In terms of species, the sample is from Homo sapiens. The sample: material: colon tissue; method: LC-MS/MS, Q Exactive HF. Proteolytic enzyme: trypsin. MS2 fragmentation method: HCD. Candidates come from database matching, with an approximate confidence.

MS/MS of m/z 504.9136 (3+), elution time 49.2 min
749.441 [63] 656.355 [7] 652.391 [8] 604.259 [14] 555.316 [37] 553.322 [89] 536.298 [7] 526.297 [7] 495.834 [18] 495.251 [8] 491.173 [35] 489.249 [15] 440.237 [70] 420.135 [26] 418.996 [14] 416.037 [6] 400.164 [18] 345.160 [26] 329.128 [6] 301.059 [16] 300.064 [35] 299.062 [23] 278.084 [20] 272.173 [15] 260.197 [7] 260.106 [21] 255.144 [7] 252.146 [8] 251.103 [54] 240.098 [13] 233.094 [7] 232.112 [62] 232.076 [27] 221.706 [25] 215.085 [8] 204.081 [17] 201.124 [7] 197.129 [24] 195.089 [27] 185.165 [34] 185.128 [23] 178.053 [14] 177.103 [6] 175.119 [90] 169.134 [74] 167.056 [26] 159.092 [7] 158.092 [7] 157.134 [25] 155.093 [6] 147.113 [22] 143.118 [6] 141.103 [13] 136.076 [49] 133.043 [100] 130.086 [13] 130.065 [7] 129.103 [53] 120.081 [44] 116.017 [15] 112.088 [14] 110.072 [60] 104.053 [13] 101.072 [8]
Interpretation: C[+57.0215]VC[+57.0215]ALC[+57.0215]PVLGAHR
ID confidence: 99%
Mods: carbamidomethylation on C1, carbamidomethylation on C3 and carbamidomethylation on C6
Formula: C62H105N21O17S3
Precursor error: +2.0 ppm
Matched intensity: 54%
Backbone bonds with an ion: 9 of 12
Protein: Tripartite motif-containing protein 14 (TRIM14, Q14142)
Protein's organism: Homo sapiens
Observed mass: 1511.719 Da
Residues the ladder does not order: C1-V2, G10-H12
Assignments: 175.119 (y_1) | 440.237 (y_4) | 553.322 (y_5) | 652.391 (y_6) | 749.441 (y_7) | 260.106 (b_2) | 420.135 (b_3) | 491.173 (b_4) | 604.259 (b_5) | 158.092 (y_1-17) | 536.298 (y_5-17) | 133.043 (a_1) | 232.112 (a_2) | 157.134 (internal AL-28) | 169.134 (internal PV-28) | 185.128 (internal AL) | 197.129 (internal PV) | 204.081 (internal C[+57.0215]A-28) | 232.076 (internal C[+57.0215]A) | 345.160 (internal C[+57.0215]AL) | 110.072 (imm(H)) | 112.088 (imm(R-17))